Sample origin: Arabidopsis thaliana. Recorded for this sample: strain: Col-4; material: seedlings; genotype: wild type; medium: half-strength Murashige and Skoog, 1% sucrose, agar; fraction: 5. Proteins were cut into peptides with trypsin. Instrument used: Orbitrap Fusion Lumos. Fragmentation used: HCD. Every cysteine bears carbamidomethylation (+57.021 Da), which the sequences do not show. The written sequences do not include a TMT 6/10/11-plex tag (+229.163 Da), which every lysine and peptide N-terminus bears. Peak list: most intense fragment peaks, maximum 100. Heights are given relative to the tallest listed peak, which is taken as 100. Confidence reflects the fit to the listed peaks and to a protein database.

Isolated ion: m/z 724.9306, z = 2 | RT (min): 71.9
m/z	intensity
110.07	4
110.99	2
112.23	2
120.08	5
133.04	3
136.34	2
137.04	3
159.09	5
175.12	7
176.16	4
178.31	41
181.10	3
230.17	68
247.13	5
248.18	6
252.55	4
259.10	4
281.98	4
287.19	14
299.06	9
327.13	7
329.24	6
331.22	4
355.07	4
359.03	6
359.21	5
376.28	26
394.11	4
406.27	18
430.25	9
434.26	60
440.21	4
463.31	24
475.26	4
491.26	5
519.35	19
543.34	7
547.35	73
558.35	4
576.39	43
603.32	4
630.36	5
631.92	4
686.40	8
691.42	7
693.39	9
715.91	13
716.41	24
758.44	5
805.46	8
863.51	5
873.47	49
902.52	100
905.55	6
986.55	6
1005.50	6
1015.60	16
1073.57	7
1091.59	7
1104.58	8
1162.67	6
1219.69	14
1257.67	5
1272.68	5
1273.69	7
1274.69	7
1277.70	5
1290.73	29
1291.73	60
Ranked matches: {"GFLPNDISK": "99%"}
Elemental formula: C61[13C]8H111N13[15N]2O18 | Precursor mass error: +1.8 ppm | Matched intensity: 61% | Bond coverage: 8 of 8 | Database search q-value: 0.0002 | Stretches of unproven order: none
Peak labels: 120.08: F immonium, 230.17: intact tag, 287.19: b1, 327.13: internal PND, 376.28: y1, 406.27: a2, 434.26: b2, 440.21: internal LPND, 463.31: y2, 519.35: a3, 547.35: b3, 576.39: y3, 691.42: y4, 716.41: prec-NH3++, 758.44: b5, 805.46: y5, 873.47: b6, 902.52: y6, 986.55: b7, 1015.60: y7, 1162.67: y8